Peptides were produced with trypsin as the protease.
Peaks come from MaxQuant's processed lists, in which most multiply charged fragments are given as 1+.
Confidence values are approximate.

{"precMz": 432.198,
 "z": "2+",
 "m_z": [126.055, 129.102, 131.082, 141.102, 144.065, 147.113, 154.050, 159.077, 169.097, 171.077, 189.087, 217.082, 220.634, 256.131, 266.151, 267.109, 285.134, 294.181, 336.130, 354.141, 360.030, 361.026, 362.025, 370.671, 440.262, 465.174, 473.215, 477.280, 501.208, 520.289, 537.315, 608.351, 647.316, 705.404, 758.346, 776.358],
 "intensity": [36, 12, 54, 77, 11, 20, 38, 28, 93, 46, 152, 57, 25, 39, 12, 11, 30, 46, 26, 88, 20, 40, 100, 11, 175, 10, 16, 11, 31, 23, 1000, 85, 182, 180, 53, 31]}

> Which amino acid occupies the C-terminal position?
K (lysine).

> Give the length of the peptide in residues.
It has 7 residues.

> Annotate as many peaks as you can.
147.113 = y1 +K, 294.181 = y2 +F, 647.316 = y5 +SEH, 776.358 = y6 +E, 217.082 = b2 +SE, 129.102 = y1-H2O, 758.346 = y6-H2O, 189.087 = a2

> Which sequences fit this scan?
* SESEHFK (95%)

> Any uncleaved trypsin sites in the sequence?
Zero missed sites.